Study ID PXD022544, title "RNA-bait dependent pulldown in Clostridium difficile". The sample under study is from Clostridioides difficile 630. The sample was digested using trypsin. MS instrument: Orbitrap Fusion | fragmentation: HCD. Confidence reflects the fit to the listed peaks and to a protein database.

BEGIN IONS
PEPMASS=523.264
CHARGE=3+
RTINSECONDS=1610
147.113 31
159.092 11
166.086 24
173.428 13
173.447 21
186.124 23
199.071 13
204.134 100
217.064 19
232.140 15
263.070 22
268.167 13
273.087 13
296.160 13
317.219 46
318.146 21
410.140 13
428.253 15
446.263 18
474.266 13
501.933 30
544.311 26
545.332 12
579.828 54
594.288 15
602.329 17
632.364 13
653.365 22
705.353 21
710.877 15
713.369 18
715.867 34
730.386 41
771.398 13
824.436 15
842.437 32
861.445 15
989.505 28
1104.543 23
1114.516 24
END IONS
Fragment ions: 147.113 y1, 186.124 y2-H2O, 199.071 b2-CH4SO, 204.134 y2, 263.070 b2, 317.219 y3, 410.140 b3, 428.253 y4-H2O, 446.263 y4, 501.933 prec-CH4SO³⁺, 544.311 y10²⁺, 545.332 y5, 579.828 y11²⁺, 632.364 y6, 653.365 y12²⁺, 710.877 y13²⁺
Likeliest peptide: M(+15.99)DFAGRELSVEIGK (0.99)
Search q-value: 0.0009; Protein: Polyribonucleotide nucleotidyltransferase (pnp, Q18BI4); Organism: Clostridioides difficile; Neutral mass: 1566.770 Da